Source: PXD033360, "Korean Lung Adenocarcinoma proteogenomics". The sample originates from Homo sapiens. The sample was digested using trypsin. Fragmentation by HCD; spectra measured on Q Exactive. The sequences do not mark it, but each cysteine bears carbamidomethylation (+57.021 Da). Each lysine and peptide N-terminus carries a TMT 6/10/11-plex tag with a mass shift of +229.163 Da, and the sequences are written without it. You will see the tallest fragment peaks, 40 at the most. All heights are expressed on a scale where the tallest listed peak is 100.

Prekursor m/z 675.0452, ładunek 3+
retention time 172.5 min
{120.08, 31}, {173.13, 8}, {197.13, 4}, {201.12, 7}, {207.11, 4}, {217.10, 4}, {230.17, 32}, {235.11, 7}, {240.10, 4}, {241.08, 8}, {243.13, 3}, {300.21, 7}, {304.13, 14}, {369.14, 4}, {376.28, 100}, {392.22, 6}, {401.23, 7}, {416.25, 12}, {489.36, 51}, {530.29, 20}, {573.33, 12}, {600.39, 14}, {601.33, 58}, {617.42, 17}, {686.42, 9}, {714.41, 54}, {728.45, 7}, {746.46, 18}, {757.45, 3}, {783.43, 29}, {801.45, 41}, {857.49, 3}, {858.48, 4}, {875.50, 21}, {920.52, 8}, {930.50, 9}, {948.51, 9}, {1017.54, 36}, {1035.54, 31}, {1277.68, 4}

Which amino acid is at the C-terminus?
It is lysine (K).

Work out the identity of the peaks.
* 120.08 = F immonium
* 173.13 = LS-CO internal
* 201.12 = LS internal
* 207.11 = SF-CO internal
* 217.10 = SF-H2O internal
* 230.17 = whole tag
* 235.11 = SF internal
* 243.13 = IE internal
* 376.28 = y1
* 416.25 = b1
* 489.36 = y2
* 530.29 = b2
* 573.33 = a3
* 600.39 = y3-NH3
* 601.33 = b3
* 617.42 = y3
* 686.42 = a4
* 714.41 = b4
* 728.45 = y4-H2O
* 746.46 = y4
* 783.43 = b5-H2O
* 801.45 = b5
* 857.49 = y5-H2O
* 858.48 = y5-NH3
* 875.50 = y5
* 920.52 = a6
* 930.50 = b6-H2O
* 948.51 = b6
* 1017.54 = b7-H2O
* 1035.54 = b7
* 1277.68 = b9

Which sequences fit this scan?
WNALSFSIEEQLK
Certainty: high
Close rivals: n/a

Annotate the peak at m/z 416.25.
Assignment for m/z 416.25: b1, i.e. the first residue (W), charge 1+.

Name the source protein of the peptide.
Probable ATP-dependent RNA helicase DDX60 (DDX60, Q8IY21), residues 601 to 613.